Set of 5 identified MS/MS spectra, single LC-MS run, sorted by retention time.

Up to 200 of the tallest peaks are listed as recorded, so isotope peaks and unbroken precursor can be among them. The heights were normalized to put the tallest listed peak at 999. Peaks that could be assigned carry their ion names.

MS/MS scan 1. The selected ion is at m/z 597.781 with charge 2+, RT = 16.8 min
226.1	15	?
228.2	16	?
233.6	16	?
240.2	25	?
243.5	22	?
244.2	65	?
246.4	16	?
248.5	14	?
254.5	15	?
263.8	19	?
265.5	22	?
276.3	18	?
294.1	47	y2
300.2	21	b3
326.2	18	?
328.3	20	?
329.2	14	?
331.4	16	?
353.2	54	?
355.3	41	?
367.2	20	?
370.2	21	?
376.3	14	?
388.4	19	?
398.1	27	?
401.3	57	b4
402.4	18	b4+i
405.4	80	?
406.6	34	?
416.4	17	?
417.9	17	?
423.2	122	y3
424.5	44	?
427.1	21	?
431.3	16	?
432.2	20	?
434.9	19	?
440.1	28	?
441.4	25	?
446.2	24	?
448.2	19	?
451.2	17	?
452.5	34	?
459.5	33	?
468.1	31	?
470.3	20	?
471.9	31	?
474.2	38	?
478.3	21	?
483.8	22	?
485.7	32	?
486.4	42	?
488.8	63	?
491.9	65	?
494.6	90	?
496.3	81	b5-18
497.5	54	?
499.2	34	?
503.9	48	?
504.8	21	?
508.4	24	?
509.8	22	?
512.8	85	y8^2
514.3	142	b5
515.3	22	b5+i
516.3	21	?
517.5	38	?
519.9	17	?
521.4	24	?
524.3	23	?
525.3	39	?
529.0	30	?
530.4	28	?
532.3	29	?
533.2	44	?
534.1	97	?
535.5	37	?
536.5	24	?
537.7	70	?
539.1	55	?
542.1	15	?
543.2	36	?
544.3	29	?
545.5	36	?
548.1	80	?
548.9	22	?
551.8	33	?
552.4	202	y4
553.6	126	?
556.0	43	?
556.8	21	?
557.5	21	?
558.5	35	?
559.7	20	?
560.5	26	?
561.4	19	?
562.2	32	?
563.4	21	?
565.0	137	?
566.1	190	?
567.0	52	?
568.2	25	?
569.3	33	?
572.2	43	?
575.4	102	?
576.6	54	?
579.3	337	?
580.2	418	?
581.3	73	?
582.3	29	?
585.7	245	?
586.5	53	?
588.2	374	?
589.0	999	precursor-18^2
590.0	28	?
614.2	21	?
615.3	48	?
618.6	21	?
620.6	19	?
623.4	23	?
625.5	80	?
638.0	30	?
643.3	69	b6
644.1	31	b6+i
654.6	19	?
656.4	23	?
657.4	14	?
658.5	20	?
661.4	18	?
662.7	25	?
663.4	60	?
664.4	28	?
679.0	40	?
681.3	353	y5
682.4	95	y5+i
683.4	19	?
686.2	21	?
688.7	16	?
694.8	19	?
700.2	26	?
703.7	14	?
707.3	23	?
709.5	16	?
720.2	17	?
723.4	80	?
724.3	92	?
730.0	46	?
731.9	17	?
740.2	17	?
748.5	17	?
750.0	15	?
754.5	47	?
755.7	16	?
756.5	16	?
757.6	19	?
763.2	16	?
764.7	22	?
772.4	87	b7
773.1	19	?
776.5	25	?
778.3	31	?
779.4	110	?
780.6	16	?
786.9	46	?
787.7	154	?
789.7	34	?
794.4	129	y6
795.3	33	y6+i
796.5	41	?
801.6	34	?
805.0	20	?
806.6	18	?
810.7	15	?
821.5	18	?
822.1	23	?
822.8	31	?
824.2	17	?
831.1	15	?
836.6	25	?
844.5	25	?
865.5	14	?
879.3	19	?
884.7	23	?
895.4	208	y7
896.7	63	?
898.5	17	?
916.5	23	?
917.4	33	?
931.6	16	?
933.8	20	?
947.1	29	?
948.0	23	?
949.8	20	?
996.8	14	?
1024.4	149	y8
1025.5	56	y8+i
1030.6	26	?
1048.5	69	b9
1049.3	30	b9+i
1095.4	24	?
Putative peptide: VAETLEEEM[Oxidation]K - secure

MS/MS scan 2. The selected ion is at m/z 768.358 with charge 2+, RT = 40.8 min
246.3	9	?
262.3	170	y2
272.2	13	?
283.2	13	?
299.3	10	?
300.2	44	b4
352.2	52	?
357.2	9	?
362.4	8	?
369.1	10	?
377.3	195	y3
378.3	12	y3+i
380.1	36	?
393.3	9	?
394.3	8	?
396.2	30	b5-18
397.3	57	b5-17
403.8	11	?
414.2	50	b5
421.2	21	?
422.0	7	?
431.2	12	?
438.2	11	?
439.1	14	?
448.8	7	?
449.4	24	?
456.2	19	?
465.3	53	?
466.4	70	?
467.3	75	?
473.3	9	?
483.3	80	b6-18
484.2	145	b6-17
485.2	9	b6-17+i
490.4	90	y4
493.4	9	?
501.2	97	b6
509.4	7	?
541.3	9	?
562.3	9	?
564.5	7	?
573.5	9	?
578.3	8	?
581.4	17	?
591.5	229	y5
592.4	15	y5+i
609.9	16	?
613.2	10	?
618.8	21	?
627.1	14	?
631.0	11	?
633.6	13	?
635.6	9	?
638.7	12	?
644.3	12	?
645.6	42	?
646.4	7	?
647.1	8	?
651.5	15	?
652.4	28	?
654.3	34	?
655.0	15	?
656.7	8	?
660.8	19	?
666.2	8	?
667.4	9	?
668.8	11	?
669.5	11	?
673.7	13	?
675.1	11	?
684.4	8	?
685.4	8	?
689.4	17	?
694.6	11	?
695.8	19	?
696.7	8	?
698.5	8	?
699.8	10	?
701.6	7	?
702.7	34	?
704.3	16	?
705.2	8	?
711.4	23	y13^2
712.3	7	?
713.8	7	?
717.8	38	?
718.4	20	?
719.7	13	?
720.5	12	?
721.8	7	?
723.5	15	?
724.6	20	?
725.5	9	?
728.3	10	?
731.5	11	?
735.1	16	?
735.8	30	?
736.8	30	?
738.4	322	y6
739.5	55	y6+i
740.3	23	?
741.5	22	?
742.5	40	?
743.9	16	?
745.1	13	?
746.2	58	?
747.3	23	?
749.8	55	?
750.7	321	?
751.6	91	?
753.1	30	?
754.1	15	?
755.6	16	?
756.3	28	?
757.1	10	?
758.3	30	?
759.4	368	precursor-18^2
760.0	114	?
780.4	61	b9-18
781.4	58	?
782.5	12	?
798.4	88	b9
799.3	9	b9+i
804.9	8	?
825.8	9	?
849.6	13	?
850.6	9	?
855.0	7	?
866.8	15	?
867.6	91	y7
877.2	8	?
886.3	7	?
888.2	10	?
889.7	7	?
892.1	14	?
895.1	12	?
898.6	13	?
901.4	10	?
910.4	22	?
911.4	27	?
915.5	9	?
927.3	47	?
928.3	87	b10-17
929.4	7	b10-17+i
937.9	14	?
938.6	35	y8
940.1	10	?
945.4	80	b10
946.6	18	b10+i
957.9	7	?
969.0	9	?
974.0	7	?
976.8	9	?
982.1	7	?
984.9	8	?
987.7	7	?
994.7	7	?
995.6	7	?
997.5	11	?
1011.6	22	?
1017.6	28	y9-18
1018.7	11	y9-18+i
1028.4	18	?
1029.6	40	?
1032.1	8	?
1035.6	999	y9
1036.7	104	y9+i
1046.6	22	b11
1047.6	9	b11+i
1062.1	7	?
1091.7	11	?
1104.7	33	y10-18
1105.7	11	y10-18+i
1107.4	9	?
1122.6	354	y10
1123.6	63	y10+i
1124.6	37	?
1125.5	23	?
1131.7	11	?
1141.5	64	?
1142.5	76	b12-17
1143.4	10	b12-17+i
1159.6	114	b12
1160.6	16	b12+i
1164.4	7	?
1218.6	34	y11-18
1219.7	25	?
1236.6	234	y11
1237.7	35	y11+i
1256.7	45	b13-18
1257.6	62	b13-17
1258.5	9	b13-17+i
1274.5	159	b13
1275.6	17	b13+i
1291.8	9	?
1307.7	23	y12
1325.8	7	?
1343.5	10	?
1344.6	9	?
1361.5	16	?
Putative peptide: GGNANSPAEFTIDSR - secure

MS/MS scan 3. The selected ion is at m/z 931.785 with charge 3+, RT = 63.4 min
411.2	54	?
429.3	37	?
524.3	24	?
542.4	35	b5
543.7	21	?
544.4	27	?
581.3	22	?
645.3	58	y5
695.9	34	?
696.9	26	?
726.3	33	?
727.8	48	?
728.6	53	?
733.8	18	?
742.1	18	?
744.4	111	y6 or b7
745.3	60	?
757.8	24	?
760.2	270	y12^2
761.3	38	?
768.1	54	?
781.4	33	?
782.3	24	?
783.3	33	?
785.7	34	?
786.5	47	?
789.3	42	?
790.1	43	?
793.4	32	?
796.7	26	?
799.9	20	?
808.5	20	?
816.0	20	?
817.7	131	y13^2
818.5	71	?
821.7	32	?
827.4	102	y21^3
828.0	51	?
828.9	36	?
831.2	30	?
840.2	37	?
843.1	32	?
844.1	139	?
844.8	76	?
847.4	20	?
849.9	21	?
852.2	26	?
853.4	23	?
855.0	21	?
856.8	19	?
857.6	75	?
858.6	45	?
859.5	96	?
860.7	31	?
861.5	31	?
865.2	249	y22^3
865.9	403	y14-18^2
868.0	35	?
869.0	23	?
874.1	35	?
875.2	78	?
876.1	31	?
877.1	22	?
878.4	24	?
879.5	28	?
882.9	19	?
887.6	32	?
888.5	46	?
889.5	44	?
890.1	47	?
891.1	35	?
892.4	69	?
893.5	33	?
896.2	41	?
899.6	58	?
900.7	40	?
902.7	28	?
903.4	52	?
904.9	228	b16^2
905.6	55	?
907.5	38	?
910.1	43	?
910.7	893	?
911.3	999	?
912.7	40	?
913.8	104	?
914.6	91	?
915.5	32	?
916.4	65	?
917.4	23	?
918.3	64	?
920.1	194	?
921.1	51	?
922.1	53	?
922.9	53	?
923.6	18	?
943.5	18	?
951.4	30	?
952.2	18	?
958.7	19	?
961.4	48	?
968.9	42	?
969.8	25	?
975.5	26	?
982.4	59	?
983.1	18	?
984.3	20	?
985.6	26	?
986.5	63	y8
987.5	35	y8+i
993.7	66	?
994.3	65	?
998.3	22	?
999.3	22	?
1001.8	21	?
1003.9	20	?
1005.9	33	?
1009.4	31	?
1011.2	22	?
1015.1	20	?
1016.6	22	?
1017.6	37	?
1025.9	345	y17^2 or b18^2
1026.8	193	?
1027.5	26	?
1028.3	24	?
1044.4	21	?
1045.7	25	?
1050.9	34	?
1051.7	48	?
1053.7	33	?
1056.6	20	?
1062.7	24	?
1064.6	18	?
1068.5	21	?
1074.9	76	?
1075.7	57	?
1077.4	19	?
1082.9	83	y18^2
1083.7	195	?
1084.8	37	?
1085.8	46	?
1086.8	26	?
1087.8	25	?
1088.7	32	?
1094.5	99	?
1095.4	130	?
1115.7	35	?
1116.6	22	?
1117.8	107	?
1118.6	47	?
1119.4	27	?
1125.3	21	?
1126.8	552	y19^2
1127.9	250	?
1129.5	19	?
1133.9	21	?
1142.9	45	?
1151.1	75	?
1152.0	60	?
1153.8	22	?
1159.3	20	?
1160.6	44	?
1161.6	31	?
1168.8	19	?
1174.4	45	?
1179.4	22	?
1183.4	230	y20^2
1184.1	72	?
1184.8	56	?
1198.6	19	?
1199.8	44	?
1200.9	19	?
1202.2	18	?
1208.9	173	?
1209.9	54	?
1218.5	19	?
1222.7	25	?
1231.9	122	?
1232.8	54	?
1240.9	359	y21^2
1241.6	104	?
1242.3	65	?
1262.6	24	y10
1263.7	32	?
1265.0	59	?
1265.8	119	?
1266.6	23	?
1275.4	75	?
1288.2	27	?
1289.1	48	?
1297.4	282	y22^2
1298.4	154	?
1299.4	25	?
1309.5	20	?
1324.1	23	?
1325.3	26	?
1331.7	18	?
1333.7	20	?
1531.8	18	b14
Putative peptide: SLLDLSDSTLDDKKM[Oxidation]EELVTSM[Oxidation]YK - secure

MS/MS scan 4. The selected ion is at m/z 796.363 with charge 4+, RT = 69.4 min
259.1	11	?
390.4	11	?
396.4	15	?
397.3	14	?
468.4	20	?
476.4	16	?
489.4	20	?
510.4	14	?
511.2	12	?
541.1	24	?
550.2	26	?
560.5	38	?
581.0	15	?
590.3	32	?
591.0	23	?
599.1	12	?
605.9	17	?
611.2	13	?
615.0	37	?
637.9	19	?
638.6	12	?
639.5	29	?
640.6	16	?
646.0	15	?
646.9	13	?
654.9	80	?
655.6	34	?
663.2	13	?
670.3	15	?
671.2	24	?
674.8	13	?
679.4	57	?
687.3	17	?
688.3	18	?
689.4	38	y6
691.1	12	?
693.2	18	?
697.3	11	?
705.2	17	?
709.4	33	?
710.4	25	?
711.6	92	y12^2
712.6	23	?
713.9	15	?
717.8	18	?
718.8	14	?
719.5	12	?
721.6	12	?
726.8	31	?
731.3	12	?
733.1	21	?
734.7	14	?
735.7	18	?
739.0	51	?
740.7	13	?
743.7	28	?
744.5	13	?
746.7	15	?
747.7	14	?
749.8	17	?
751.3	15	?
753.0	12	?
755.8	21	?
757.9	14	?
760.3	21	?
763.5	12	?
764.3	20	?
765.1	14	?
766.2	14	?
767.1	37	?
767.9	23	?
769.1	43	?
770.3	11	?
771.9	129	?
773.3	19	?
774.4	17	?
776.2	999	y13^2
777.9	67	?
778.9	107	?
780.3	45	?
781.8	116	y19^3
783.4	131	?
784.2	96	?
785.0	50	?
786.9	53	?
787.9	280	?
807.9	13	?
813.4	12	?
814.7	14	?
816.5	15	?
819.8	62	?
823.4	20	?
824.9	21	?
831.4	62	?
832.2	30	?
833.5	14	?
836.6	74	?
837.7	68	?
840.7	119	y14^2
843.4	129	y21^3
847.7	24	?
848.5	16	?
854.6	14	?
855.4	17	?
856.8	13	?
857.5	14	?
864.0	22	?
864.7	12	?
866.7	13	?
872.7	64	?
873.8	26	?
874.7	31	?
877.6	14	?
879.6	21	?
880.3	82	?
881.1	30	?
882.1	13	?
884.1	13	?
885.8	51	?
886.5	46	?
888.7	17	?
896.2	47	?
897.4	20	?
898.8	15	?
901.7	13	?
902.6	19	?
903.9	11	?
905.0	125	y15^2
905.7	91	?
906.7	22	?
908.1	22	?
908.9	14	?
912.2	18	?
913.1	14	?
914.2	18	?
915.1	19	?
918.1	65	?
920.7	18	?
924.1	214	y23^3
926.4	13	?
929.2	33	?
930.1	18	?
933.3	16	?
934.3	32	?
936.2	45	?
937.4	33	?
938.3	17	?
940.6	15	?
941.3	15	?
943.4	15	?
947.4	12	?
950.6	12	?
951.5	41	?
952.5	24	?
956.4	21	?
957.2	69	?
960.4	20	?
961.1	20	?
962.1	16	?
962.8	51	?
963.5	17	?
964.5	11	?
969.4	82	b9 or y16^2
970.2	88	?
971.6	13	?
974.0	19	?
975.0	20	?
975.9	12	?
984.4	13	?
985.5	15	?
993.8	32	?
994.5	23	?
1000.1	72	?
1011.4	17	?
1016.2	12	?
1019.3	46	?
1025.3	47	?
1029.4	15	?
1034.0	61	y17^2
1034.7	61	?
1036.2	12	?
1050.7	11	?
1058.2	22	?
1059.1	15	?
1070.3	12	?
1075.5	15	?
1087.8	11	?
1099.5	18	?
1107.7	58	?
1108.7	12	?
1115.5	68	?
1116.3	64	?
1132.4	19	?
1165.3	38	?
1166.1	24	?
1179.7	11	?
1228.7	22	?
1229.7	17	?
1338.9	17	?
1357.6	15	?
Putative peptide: QGEVNQANKM[Oxidation]EEEEELEEDVFEAVSKR - secure

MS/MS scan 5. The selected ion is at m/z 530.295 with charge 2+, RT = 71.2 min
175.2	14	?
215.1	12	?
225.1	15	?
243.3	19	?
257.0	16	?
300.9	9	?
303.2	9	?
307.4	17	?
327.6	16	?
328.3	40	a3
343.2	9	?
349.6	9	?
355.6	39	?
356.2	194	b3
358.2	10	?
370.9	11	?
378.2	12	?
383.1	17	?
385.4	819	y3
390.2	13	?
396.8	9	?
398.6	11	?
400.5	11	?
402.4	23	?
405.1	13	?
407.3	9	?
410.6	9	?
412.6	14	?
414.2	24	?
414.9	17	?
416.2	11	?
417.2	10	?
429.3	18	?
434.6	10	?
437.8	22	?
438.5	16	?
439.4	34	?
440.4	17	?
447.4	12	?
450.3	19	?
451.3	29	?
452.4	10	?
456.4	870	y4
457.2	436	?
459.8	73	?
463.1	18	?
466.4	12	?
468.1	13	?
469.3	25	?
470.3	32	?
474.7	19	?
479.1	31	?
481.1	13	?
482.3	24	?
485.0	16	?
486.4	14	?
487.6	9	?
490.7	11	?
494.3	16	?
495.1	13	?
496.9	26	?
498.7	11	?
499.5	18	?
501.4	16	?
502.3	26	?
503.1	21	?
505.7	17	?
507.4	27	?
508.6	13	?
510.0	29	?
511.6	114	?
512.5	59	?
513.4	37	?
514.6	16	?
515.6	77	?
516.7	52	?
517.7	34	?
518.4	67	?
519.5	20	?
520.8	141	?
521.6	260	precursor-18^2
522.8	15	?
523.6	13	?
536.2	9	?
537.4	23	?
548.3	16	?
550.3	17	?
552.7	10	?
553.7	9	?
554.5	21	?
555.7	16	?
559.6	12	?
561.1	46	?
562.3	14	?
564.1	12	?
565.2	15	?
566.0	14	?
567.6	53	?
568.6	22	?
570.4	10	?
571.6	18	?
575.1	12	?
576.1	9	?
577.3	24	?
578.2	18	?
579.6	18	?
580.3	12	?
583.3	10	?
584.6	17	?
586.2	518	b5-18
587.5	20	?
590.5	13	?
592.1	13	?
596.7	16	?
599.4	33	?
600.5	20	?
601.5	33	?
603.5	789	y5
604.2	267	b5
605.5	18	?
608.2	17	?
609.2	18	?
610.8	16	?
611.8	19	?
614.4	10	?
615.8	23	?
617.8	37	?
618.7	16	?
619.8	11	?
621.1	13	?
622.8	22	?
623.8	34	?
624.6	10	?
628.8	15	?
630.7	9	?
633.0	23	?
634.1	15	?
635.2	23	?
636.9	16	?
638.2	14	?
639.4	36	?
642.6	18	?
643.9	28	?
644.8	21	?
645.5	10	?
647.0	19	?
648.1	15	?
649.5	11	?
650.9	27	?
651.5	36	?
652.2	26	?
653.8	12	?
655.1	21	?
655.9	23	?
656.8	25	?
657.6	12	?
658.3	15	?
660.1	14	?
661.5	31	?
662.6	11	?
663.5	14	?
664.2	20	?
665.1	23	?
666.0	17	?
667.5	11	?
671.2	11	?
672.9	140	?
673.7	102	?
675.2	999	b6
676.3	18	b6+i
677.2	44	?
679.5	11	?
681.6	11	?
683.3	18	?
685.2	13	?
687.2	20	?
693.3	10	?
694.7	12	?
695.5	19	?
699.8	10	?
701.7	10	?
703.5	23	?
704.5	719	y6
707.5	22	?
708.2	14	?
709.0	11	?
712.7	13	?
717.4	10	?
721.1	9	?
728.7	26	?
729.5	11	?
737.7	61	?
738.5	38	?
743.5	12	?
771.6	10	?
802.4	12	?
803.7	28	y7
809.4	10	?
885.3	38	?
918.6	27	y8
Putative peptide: [Acetyl]-VDVTFAPLR - secure

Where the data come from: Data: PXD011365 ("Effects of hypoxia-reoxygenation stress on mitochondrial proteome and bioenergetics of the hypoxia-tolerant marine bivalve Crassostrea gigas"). The sample material stems from Magallana gigas. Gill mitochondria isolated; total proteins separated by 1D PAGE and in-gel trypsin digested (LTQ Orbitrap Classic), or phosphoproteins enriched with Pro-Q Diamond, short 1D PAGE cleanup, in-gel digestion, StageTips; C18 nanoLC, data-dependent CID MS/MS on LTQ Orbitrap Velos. The sample: material: gill mitochondria. The protease used was trypsin. Fragmentation = CID. Fragment tolerance: 0.5 m/z.